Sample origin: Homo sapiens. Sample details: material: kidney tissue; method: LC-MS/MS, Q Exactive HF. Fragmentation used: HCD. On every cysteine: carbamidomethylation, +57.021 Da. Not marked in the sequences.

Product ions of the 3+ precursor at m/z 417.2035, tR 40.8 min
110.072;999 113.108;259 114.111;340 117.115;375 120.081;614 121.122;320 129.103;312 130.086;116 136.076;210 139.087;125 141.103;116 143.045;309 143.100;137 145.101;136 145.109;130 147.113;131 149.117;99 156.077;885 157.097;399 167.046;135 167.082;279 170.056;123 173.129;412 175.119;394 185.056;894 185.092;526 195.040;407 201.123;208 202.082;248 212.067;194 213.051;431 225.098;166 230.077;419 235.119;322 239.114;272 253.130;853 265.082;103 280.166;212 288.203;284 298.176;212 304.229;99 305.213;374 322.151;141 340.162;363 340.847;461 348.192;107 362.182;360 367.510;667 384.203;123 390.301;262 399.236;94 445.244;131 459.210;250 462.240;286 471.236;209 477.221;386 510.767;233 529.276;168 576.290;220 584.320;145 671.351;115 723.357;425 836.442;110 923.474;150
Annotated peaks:
ion	m/z
y1	156.077
y2	253.130
y3	340.162
y4	477.221
y4^2	239.114
y5	576.290
y6	723.357
y6^2	362.182
y7	836.442
y8	923.474
y8^2	462.240
y9^2	510.767
y9^3	340.847
b2	230.077
y2-H2O	235.119
y3-H2O	322.151
y4-H2O	459.210
b2-H2O	212.067
b2-NH3	213.051
a2	202.082
int PS-CO	157.097
int PS-H2O	167.082
int SI-CO	173.129
int PS	185.092
int SI	201.123
int HS	225.098
int PSI-H2O	280.166
int PSI	298.176
int SIF	348.192
int FVH	384.203
int PSIF	445.244
int FVHS	471.236
imm(H)	110.072
imm(F)	120.081
Match: DNPSIFVHSPH
Chance of being right: 99%
Modified residues: none
Elemental formula: C56H80N16O17
Monoisotopic mass: 1248.5887 Da
Mass error: -0.1 ppm
Backbone bonds with an ion: 9 of 10
Source protein: Lipopolysaccharide-responsive and beige-like anchor protein (LRBA, P50851)
Residues: 438-448
Taxon: Homo sapiens
Order not shown by the fragments: D1-N2